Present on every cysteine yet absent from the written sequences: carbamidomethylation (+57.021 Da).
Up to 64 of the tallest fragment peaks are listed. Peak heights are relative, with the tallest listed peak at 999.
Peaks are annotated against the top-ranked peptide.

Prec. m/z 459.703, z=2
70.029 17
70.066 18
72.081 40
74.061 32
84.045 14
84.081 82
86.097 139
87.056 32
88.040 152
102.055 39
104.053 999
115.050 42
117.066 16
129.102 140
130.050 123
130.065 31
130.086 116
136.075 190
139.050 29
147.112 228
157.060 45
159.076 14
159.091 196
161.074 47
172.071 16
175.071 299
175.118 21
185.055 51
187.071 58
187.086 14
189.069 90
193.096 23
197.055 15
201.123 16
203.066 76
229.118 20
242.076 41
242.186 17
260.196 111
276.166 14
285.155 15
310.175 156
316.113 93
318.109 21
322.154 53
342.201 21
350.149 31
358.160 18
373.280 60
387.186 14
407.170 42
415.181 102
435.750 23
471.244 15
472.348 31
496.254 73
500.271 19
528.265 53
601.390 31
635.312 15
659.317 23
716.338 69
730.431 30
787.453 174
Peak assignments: 147.112 -> y1, 310.175 -> y2, 496.254 -> y3, 659.317 -> y4, 716.338 -> y5, 203.066 -> b2, 129.102 -> y1-H2O, 130.086 -> y1-NH3, 185.055 -> b2-H2O, 242.076 -> b3-H2O, 88.040 -> a1, 175.071 -> a2, 407.170 -> internal GYW, 84.081 -> imm. K-NH3, 136.075 -> imm. Y, 159.091 -> imm. W
Assignment: DSGYWYK
Probability correct: 0.99
Modified residues: none; Explained intensity: 40%; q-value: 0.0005; Protein: Beta-glucosidase A (bglA, P26208); Measured neutral mass: 917.391 Da
Probably mixed in: MGEEVILK (2+, m/z 459.75): 189.069 -> b2, 260.196 -> y2, 318.109 -> b3, 373.280 -> y3, 472.348 -> y4, 601.390 -> y5, 730.431 -> y6, 787.453 -> y7

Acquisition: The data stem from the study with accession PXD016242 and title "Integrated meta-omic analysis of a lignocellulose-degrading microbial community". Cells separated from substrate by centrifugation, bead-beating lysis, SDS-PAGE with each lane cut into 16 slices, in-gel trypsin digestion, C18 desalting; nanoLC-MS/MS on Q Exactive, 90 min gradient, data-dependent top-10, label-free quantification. The sample: organism: SEM1b microbial consortium (Ruminiclostridium thermocellum, Coprothermobacter proteolyticus, Methanothermobacter thermautotrophicus and others); material: cells from culture; medium: spruce cellulose medium; time: 18 h. Cleaved with trypsin. Mass spectrometer: Q Exactive. Fragmentation method: HCD.